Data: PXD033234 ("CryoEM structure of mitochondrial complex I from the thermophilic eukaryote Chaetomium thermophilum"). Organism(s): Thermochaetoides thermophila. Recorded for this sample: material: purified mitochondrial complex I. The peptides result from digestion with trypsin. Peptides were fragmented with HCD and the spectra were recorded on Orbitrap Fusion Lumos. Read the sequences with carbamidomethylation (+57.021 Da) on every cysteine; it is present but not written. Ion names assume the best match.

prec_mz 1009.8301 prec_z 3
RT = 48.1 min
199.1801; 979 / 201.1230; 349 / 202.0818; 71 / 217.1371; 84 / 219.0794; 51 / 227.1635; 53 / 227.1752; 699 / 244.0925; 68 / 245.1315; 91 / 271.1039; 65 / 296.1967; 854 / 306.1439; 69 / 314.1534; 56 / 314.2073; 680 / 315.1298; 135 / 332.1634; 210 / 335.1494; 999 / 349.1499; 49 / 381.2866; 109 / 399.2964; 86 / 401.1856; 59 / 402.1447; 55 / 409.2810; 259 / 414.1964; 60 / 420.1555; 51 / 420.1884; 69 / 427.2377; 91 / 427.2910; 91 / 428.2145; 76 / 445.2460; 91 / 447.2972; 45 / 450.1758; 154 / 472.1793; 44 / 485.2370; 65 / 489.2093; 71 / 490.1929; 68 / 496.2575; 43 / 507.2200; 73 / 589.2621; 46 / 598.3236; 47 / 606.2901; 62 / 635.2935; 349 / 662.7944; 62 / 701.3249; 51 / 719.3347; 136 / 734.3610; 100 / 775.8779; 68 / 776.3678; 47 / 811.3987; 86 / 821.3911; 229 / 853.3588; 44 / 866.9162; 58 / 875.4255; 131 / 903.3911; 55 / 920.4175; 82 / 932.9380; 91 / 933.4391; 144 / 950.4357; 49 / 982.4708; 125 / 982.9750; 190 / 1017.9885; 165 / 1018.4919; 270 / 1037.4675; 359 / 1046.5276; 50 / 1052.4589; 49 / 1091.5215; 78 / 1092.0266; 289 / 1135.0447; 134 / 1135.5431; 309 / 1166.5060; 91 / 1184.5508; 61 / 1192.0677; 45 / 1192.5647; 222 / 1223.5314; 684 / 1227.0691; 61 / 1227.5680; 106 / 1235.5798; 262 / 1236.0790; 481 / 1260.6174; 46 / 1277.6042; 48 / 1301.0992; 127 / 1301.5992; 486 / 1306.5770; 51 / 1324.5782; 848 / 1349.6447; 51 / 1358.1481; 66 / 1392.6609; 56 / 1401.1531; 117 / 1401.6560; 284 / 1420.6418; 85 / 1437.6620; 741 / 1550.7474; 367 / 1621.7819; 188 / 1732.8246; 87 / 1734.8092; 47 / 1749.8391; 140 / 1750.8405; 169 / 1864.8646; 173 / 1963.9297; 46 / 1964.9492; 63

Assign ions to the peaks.
- 335.1494: y2
- 450.1758: y3
- 635.2935: y5
- 734.3610: y6
- 821.3911: y7
- 950.4357: y8
- 1037.4675: y9
- 1166.5060: y10
- 1223.5314: y11
- 1324.5782: y12
- 662.7944: y12^2+
- 1437.6620: y13
- 719.3347: y13^2+
- 1550.7474: y14
- 775.8779: y14^2+
- 1621.7819: y15
- 811.3987: y15^2+
- 1749.8391: y16
- 875.4255: y16^2+
- 1864.8646: y17
- 932.9380: y17^2+
- 1963.9297: y18
- 982.4708: y18^2+
- 1017.9885: y19^2+
- 1091.5215: y20^2+
- 1135.0447: y21^2+
- 1192.0677: y22^2+
- 1235.5798: y23^2+
- 1301.0992: y24^2+
- 1401.1531: y26^2+
- 227.1752: b2
- 314.2073: b3
- 427.2910: b4
- 1306.5770: y12-18
- 1420.6418: y13-17
- 1732.8246: y16-17
- 866.9162: y16-17^2+
- 1227.0691: y23-17^2+
- 296.1967: b3-18
- 409.2810: b4-18
- 1046.5276: b10-18
- 1260.6174: b12-18
- 199.1801: a2
- 399.2964: a4
- 201.1230: internal IS
- 202.0818: internal SN
- 217.1371: internal IM-28
- 219.0794: internal MS
- 244.0925: internal DQ
- 245.1315: internal IM
- 306.1439: internal SFA
- 314.1534: internal SIM-18
- 315.1298: internal DQA
- 332.1634: internal SIM
- 349.1499: internal NSF
- 414.1964: internal AVDQ
- 420.1555: internal MSNS
- 420.1884: internal NSFA
- 428.2145: internal DQAI
- 445.2460: internal ISIM
- 933.4391: y17^2+ isotope
- 982.9750: y18^2+ isotope
- 1018.4919: y19^2+ isotope
- 1135.5431: y21^2+ isotope
- 1227.5680: y23-17^2+ isotope
- 1236.0790: y23^2+ isotope
- 1401.6560: y26^2+ isotope
- 1750.8405: y16 isotope
- 1964.9492: y18 isotope

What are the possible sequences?
LISIMSNSFAVDQAILTGESESVGKDCR
Probability: 99%

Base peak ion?
The signal at m/z 335.1494 is annotated y2: the last 2 residues (CR), charge 1+.

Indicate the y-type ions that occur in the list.
y2, y3, y5, y6, y7, y8, y9, y10, y11, y12, y13, y14, y15, y16, y17, y18, y19, y20, y21, y22, y23, y24 and y26.

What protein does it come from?
Calcium-transporting ATPase (CTHT_0054200, G0SBN4, Chaetomium thermophilum), residues 162 to 189.